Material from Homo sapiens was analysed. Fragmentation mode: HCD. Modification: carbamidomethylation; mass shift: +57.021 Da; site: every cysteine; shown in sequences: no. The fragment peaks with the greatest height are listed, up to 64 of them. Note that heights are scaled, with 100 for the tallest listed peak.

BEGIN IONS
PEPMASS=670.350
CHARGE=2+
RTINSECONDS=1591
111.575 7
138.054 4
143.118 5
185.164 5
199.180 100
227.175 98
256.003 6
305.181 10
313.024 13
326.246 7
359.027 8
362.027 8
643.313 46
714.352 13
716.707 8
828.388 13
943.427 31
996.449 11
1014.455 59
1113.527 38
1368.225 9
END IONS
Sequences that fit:
1) ILVADNAGGSHASK [99%]
Modifications: none | Chemical formula: C56H94N18O20 | Intensity explained: 86% | Backbone bonds with an ion: 7 of 13 | Protein: Interferon regulatory factor 2-binding protein 2 (IRF2BP2, Q7Z5L9) | Protein positions: 429-442 | Taxon: Homo sapiens | Neutral mass: 1338.685 Da
Fragment annotation: 199.18: a2, 227.18: b2, 305.18: y3, 326.25: b3, 643.31: y7, 714.35: y8, 828.39: y9, 943.43: y10, 996.45: y11-H2O, 1014.46: y11, 1113.53: y12